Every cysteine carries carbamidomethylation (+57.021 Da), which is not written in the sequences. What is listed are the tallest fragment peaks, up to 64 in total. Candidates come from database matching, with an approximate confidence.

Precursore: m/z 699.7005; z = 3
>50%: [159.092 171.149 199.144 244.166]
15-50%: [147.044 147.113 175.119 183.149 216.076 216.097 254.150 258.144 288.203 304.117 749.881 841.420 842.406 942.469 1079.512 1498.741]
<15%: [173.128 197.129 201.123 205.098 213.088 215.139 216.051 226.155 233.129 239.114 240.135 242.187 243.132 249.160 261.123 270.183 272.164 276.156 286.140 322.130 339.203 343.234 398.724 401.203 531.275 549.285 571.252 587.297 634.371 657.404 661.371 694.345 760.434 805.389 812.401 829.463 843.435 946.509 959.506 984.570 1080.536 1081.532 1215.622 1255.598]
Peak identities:
* 147.11 = y1 +K
* 244.17 = y2 +P
* 343.23 = y3 +V
* 657.40 = y5 +WK
* 829.46 = y7 +GD
* 1215.62 = y11
* 1498.74 = y14 +PGE
* 749.88 = y14^2+
* 199.14 = b2 +VV
* 270.18 = b3 +A
* 226.16 = y2-18
* 805.39 = y15-18^2+
* 339.20 = b4-18
* 171.15 = a2
* 242.19 = a3
* 240.14 = int. VAS-18
* 258.14 = int. VAS
* 401.20 = int. ASIE
* 159.09 = imm. W
Match: VVASIEPGEGSLEGDWKVPK
Match confidence: strong, 90%
Other contenders: -
PTMs: none
Chemical formula: C94H149N23O31
Theoretical neutral mass: 2096.0790 Da
Intensity explained: 45%
Source protein: Dickkopf like acrosomal protein 1 (DKKL1, A0A3Q1MP85)
Residues: 174-193
Order not fixed by the main ion series: S4-E6, P7-E9, G10-E13, G14-D15, W16-K17

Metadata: Derived from Bos taurus. Recorded for this sample: material: anterior pituitary; time: 21 weeks of age. Digestion was done with trypsin. Spectra from Q Exactive HF, fragmentation method HCD.